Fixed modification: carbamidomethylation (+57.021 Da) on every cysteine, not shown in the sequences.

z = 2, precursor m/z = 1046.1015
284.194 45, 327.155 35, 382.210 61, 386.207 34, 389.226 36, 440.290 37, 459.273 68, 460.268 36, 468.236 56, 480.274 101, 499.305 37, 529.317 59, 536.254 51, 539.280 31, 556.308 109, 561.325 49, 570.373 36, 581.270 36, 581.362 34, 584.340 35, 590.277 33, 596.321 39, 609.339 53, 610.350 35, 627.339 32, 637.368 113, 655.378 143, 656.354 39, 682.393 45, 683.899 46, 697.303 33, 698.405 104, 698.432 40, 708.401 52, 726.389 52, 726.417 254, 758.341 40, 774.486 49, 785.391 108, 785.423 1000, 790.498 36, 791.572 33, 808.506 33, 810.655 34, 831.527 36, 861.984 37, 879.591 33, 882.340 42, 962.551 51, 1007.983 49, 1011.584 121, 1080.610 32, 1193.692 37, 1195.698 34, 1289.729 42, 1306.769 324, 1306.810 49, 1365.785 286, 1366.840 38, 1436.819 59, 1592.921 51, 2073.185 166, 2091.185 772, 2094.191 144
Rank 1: AVLSQGVAPSGILIPQTAVNR
Confidence: probable, 90%
Monoisotopic mass: 2090.1848 Da
Share of listed intensity explained: 61%
Protein: Periplasmic multidrug efflux lipoprotein (CCNA_00851, A0A0H3C5Q7)
Organism: Caulobacter vibrioides
Precursor neutral mass: 2090.188 Da
Peak labels:
284.194 45 <b3>, 327.155 35 <unknown>, 382.210 61 <unknown>, 386.207 34 <unknown>, 389.226 36 <unknown>, 440.290 37 <unknown>, 459.273 68 <y4>, 460.268 36 <unknown>, 468.236 56 <unknown>, 480.274 101 <unknown>, 499.305 37 <unknown>, 529.317 59 <unknown>, 536.254 51 <unknown>, 539.280 31 <b6-NH3>, 556.308 109 <b6>, 561.325 49 <unknown>, 570.373 36 <unknown>, 581.270 36 <unknown>, 581.362 34 <internal-PSGILI>, 584.340 35 <unknown>, 590.277 33 <unknown>, 596.321 39 <unknown>, 609.339 53 <unknown>, 610.350 35 <unknown>, 627.339 32 <unknown>, 637.368 113 <b7-H2O>, 655.378 143 <b7>, 656.354 39 <unknown>, 682.393 45 <unknown>, 683.899 46 <unknown>, 697.303 33 <unknown>, 698.405 104 <unknown>, 698.432 40 <unknown>, 708.401 52 <b8-H2O>, 726.389 52 <unknown>, 726.417 254 <b8>, 758.341 40 <unknown>, 774.486 49 <unknown>, 785.391 108 <unknown>, 785.423 1000 <y7>, 790.498 36 <unknown>, 791.572 33 <unknown>, 808.506 33 <unknown>, 810.655 34 <unknown>, 831.527 36 <unknown>, 861.984 37 <unknown>, 879.591 33 <unknown>, 882.340 42 <unknown>, 962.551 51 <unknown>, 1007.983 49 <unknown>, 1011.584 121 <y9>, 1080.610 32 <b12>, 1193.692 37 <b13>, 1195.698 34 <unknown>, 1289.729 42 <b14-NH3>, 1306.769 324 <b14>, 1306.810 49 <unknown>, 1365.785 286 <y13>, 1366.840 38 <unknown>, 1436.819 59 <y14>, 1592.921 51 <y16>, 2073.185 166 <unknown>, 2091.185 772 <p>, 2094.191 144 <unknown>

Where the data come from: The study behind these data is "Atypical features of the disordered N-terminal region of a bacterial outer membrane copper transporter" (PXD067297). Sample origin: Caulobacter vibrioides NA1000. Experimental condition: strain: NA1000; medium: PYE. The sample was digested using trypsin. The mass spectrometer used for acquisition was timsTOF Pro.